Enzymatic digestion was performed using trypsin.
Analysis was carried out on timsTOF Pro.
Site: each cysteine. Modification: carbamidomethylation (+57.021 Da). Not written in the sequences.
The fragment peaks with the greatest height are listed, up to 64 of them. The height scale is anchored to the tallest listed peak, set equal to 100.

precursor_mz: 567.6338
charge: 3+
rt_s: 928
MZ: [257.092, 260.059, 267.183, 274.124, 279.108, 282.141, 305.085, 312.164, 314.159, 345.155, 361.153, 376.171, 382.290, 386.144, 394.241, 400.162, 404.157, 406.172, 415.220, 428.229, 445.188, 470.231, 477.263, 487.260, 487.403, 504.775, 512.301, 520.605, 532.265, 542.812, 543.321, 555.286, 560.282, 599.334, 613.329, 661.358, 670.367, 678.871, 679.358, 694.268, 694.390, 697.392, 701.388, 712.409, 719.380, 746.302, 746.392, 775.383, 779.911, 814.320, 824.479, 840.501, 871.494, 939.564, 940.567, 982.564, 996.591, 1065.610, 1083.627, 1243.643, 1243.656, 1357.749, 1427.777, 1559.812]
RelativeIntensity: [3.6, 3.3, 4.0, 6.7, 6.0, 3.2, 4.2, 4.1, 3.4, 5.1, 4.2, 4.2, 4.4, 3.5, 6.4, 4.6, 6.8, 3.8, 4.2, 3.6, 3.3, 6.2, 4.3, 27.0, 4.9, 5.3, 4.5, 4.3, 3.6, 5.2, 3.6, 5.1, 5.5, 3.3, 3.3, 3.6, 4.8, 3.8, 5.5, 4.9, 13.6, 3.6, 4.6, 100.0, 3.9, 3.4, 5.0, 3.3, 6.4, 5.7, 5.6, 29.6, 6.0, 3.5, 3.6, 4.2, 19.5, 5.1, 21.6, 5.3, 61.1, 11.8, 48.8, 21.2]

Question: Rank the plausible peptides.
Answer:
  AAMAICSGVKPKPNTR - secure

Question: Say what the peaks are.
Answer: 712.409 = y6 | 1243.656 = y11 | 1427.777 = y13 | 840.501 = y7 | 487.260 = y4 | 1083.627 = y10 | 996.591 = y9 | 694.390 = y6-H2O | 404.157 = internal CSGV | 274.124 = b3 | 779.911 = y14++ | 470.231 = y4-NH3 | 1065.610 = y10-H2O | 345.155 = b4 | 670.367 = y12-NH3++ | 361.153 = internal ICS | 678.871 = y12++ | 940.567 = y8 isotope | 939.564 = y8 | 613.329 = y11-H2O++

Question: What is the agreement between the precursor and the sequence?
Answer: Compared with the calculated m/z (567.6360), the error amounts to -3.9 ppm.

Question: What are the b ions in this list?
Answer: b3 and b4.

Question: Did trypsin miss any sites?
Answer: Count: 0.